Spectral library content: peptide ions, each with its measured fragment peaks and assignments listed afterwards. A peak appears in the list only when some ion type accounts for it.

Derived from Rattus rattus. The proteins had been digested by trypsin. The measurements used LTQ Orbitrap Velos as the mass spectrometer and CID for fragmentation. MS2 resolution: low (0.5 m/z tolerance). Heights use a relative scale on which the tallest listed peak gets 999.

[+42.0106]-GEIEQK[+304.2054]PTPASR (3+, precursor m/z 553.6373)
314.59 62 y6++
342.26 45 b3
396.92 28 y8+++
430.35 68 y4
431.37 11 y4 iso1
471.24 57 b4
472.34 15 b4 iso1
507.55 29 b6-H2O++
516.42 999 b6++
530.78 35 y7++
595.03 58 y8++
610.41 34 y6-H2O
611.47 11 y6-H2O iso1
615.54 21 b8++
628.42 700 y6
629.37 162 y6 iso1
659.63 60 y9++
690.48 37 b10-H2O++
1031.63 42 b6
1032.64 18 b6 iso1
Reliability: confident

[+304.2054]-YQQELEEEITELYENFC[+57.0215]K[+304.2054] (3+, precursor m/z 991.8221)
451.38 352 y1
468.34 151 b1
611.45 582 y2
677.56 572 b8++
734.16 470 b9++
758.52 365 y3
759.57 145 y3 iso1
775.68 857 b10-H2O++
784.64 210 b10++
840.23 594 b11-H2O++
849.29 134 b11++
872.58 705 y4
905.80 195 b12++
966.62 222 b5
1001.61 401 y5
1002.61 192 y5 iso1
1095.64 396 b6
1096.65 155 b6 iso1
1147.66 146 y6-NH3
1164.62 699 y6
1165.61 342 y6 iso1
1182.37 999 b16++
1224.65 277 b7
1277.69 167 y7
1353.64 337 b8
1354.68 203 b8 iso1
1466.75 462 b9
1467.74 303 b9 iso1
1696.80 221 b11
1697.79 195 b11 iso1
1809.90 235 b12
1810.95 205 b12 iso1
Reliability: confident

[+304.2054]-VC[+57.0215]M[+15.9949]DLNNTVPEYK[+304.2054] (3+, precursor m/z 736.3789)
420.94 311 y4++
451.38 43 y1
584.42 26 b7++
614.41 74 y2
615.48 18 y2 iso1
625.97 525 b8-H2O++ or y8-H2O++
635.01 255 y8++ or b8++
675.56 959 b9-H2O++
684.60 70 b9++
840.53 999 y4
841.54 300 y4 iso1
1367.64 127 b9
1368.63 66 b9 iso1
Reliability: confident

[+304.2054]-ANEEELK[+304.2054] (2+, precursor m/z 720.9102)
376.35 244 b1
451.37 343 y1
490.41 156 b2
564.36 155 y2
602.45 233 b3-NH3
619.38 310 b3
676.51 999 y3-NH3
693.56 254 y3
748.42 225 b4
877.56 336 b5
878.52 170 b5 iso1
951.69 139 y5
990.67 421 b6
991.55 180 b6 iso1
1065.68 280 y6
1066.57 149 y6 iso1
Reliability: confident

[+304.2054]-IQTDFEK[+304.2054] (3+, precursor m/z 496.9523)
364.39 234 y3++
372.87 96 b4-H2O++
381.86 129 b4++
418.39 403 b1
419.40 45 b1 iso1
421.88 32 y4++
451.41 999 y1
452.39 86 y1 iso1
455.35 168 b5++
472.29 43 y5++
510.89 181 b6-H2O++
518.38 22 a2
519.88 178 b6++
536.36 66 y6++
546.35 318 b2
547.42 37 b2 iso1
580.38 551 y2
581.37 84 y2 iso1
647.47 77 b3
727.47 168 y3
728.51 43 y3 iso1
762.50 455 b4
763.49 93 b4 iso1
842.56 24 y4
909.59 74 b5
910.58 29 b5 iso1
943.53 31 y5
Reliability: confident

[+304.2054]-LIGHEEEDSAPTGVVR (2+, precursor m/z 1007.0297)
390.43 76 a1
418.35 454 b1
419.36 54 b1 iso1
503.49 37 a2
531.38 255 y5 or b2
588.51 98 b3
628.45 203 y6
629.52 43 y6 iso1
697.55 97 a4
699.52 76 y7
725.55 149 b4
726.57 33 b4 iso1
768.52 37 y8-H2O
786.54 999 y8
787.53 324 y8 iso1
854.61 181 b5
855.60 36 b5 iso1
901.53 191 y9
902.60 70 y9 iso1
1012.67 35 y10-H2O
1030.56 116 y10
1031.58 52 y10 iso1
1112.66 128 b7
1113.65 36 b7 iso1
1141.66 60 y11-H2O
1159.58 239 y11
1160.59 116 y11 iso1
1209.59 37 b8-H2O
1227.63 536 b8
1228.62 271 b8 iso1
1270.61 62 y12-H2O
1288.62 200 y12
1289.60 99 y12 iso1
1296.73 37 b9-H2O
1367.63 87 b10-H2O
1368.81 44 b10-H2O iso1
1385.76 87 b10
1386.77 72 b10 iso1
1425.67 192 y13
1426.62 125 y13 iso1
1482.71 679 y14
1483.69 428 y14 iso1
1595.74 533 y15
1596.73 412 y15 iso1
1838.86 69 b15
1839.97 61 b15 iso1
Reliability: confident